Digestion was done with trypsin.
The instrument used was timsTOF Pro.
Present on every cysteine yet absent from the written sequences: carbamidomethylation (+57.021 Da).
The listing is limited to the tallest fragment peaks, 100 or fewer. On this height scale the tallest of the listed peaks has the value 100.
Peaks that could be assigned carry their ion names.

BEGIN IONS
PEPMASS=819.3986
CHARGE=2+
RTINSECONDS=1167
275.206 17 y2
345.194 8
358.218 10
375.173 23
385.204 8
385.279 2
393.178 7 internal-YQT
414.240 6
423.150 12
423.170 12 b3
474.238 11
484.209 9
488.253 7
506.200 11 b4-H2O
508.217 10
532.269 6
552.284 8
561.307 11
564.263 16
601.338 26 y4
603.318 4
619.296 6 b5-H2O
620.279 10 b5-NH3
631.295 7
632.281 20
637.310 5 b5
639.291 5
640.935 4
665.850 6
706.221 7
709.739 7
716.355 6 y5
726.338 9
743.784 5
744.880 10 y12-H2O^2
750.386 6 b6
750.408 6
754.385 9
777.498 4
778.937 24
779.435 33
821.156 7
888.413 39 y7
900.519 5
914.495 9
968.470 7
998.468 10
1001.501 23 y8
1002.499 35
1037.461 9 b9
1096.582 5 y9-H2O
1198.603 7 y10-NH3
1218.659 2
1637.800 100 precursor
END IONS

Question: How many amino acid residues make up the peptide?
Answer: 13 residues in total.

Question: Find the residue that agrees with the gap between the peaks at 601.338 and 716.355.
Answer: It works out to 115.017, which fits aspartate (D) (residue mass 115.027).

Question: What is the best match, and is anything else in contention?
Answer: MYQTILGDDYYKK
Match probability: 99%
Close rivals: none

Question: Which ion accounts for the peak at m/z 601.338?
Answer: That's y4 at m/z 601.338, in other words the last 4 residues (YYKK), charge 1+.